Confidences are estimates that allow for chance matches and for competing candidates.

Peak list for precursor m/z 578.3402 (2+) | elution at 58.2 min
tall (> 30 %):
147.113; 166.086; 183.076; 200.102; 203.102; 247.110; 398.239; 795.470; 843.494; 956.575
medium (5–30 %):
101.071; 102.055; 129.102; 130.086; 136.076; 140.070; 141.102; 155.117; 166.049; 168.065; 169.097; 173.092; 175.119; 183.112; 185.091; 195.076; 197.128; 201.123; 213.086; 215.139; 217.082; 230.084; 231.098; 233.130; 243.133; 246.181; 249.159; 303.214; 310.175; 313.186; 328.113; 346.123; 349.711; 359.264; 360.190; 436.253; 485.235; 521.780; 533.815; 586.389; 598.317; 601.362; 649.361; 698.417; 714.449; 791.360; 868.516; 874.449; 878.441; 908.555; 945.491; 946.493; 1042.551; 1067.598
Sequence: AQLEQNLLVK
Match confidence: 99%
PTMs: none
Elemental formula: C51H90N14O16
Theoretical neutral mass: 1154.6659 Da
Backbone bonds with an ion: 7 of 9
Protein: SMP-30/Gluconolactonase/LRE-like region domain-containing protein (MARPO_0040s0001, A0A2R6WNE1)
Protein's organism: Marchantia polymorpha
Assignments: 101.071 imm Q, 102.055 imm E, 129.102 y1-H2O, 130.086 y1-NH3, 147.113 y1, 183.076 b2-NH3, 200.102 b2, 246.181 y2, 313.186 b3, 359.264 y3, 485.235 int. LEQN, 533.815 y9-H2O++, 586.389 y5, 714.449 y6, 843.494 y7, 956.575 y8, 1067.598 y9-NH3
Likely also present: VM(+15.99)LPPGAIAAAK [z=2] - 247.110 b2, 601.362 y7, 698.417 y8, 795.470 y9, 908.555 y10

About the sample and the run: This sample is of Marchantia polymorpha origin. Sample details: run type: fraction series; material: thallus with rhizoids; pooled conditions: Tak-1, Tak-2, Mpfer-1, Mpmri-1; extract: strong cation exchange fractionation; fraction: SCX fraction 5. For digestion, trypsin was used. Acquisition details: instrument Q Exactive Plus, fragmentation HCD.